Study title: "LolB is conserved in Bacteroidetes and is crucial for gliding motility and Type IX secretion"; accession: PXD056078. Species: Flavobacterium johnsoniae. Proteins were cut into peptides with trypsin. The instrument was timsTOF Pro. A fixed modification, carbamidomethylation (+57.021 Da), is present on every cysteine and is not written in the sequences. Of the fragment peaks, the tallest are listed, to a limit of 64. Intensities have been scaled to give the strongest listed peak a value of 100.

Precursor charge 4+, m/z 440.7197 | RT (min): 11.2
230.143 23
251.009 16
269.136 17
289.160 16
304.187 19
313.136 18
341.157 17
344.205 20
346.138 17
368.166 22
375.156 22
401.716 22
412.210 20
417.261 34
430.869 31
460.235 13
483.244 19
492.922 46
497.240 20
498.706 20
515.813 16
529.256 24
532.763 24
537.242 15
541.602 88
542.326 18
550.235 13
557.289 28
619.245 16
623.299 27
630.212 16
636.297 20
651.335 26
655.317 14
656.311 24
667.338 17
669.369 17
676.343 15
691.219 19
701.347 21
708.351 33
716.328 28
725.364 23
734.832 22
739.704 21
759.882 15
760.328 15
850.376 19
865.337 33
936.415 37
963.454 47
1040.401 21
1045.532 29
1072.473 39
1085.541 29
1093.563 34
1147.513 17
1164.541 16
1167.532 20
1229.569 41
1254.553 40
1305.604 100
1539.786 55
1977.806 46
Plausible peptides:
1. HSNVSNRYDLDQRR | fairly confident
Molecular formula: C71H114N28O25; Calculated monoisotopic mass: 1758.8510 Da; Precursor error: -0.7 ppm; Matched intensity: 22%; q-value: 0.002; Stretches of unproven order: S2-R7, L10-D11, Q12-R13
Peak identities:
230.14 → y3(2+)
344.21 → y5(2+)
401.72 → y6(2+)
483.24 → y7(2+)
541.60 → y13(3+)
537.24 → b9(2+)
529.26 → b13(3+)
557.29 → y4-NH3
669.37 → y5-H2O
1305.60 → y10-NH3
759.88 → y12-NH3(2+)